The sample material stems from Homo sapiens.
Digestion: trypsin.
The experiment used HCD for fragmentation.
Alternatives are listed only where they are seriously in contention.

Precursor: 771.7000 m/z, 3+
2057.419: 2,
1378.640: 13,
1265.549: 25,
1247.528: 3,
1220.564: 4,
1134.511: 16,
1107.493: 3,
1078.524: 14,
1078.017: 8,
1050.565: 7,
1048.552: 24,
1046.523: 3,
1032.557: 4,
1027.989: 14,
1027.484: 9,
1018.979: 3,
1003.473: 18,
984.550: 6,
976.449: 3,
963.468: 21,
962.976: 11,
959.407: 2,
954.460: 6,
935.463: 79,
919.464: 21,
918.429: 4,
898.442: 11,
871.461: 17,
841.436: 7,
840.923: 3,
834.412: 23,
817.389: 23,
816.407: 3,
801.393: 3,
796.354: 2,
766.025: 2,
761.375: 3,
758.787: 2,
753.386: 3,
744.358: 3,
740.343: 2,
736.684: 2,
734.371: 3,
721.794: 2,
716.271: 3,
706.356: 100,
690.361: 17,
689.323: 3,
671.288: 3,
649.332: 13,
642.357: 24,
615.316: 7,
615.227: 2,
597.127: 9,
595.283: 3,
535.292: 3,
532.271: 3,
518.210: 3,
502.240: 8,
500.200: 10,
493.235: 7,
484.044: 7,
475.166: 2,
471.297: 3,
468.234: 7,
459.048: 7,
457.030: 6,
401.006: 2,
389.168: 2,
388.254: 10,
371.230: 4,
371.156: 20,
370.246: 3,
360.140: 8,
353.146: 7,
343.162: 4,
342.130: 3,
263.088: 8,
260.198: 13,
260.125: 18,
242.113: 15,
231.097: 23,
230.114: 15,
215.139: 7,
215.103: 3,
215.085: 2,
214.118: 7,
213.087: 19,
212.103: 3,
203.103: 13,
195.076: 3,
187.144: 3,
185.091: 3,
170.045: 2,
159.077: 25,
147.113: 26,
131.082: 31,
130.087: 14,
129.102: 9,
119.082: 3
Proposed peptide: SATEEDTIRMMITQGNM(+15.99)QLK
P(correct): 99%
Modified residues: oxidation on M17; Theoretical neutral mass: 2312.0811 Da; Precursor error: -1.2 ppm; Protein: LYR motif-containing protein 2 (LYRM2, Q9NU23); Precursor neutral mass: 2312.078 Da; Order not fixed by the main ion series: S1-A2, T7-R9
Ions assigned: y6 (706.356), y8 (935.463), a2 (131.082), y1 (147.113), b11 (1265.549), b2 (159.077), y9 (1048.552), y6-CH4SO (642.357), y7 (834.412), y7-NH3 (817.389), internal TE (231.097), b4-H2O (371.156), internal TE-H2O (213.087), b9 (1003.473), b3 (260.125), y8-CH4SO (871.461), b10 (1134.511), internal TQ (230.114), b3-H2O (242.113), y1-NH3 (130.087), y17++ isotope (1027.989), y18++ isotope (1078.524), b12 (1378.640), internal TE-CO (203.103), y2 (260.198), y5 (649.332), y16++ (962.976), y15++ (898.442), b5-H2O (500.200), y3 (388.254), y1-H2O (129.102), y17++ (1027.484), internal TEE (360.140), y18++ (1078.017), b9++ (502.240), internal MM (263.088), internal TI (215.139), y8++ (468.234), b9-H2O++ (493.235), y16-NH3++ (954.460), y9-CH4SO (984.550), y3-NH3 (371.230), y8-NH3 (918.429), internal TEE-H2O (342.130), y4 (535.292), b5 (518.210), y6-NH3 (689.323), y3-H2O (370.246), y14++ (840.923), b11-H2O (1247.528), internal TI-CO (187.144), b7-H2O (716.271), internal IRMM (532.271), y4-CH4SO (471.297), y17-NH3++ (1018.979), internal TQ-H2O (212.103), precursor-NH3+++ (766.025), b4 (389.168), b6-H2O (615.227), b13++ (740.343), internal TEED (475.166)